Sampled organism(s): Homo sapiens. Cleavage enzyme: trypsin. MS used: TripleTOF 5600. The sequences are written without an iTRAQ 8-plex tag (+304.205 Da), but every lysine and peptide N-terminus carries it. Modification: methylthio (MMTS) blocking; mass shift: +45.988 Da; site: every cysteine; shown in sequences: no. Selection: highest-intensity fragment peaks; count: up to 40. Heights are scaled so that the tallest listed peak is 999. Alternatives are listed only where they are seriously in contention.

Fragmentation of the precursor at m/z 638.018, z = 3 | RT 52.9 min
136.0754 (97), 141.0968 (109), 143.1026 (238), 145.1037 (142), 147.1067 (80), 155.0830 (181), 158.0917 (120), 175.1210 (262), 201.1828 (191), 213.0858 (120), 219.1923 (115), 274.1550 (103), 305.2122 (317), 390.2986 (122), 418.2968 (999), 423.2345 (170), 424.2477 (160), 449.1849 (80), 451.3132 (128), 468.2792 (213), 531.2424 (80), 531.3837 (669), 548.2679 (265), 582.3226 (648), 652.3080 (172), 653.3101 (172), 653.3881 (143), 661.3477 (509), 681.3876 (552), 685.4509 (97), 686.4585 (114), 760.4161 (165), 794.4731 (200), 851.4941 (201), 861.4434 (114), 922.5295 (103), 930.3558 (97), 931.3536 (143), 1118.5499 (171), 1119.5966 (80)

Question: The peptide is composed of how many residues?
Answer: It contains 14 residues.

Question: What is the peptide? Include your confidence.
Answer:
* YNVLGAETVLNQMR (probable)

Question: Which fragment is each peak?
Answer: y1 = 175.1210, y4 = 548.2679, y5 = 661.3477, y6 = 760.4161, y10 = 1118.5499, b1 = 468.2792, b2 = 582.3226, b3 = 681.3876, b4 = 794.4731, b5 = 851.4941, b6 = 922.5295, y1-NH3 = 158.0917, y4-NH3 = 531.2424, a3 = 653.3881, Y immonium = 136.0754, intact tag = 305.2122

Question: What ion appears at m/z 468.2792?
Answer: It is b1 at m/z 468.2792: the first residue (Y), charge 1+.

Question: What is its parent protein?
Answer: Heterogeneous nuclear ribonucleoprotein U-like protein 2 (HNRNPUL2, Q1KMD3), residues 481 to 494.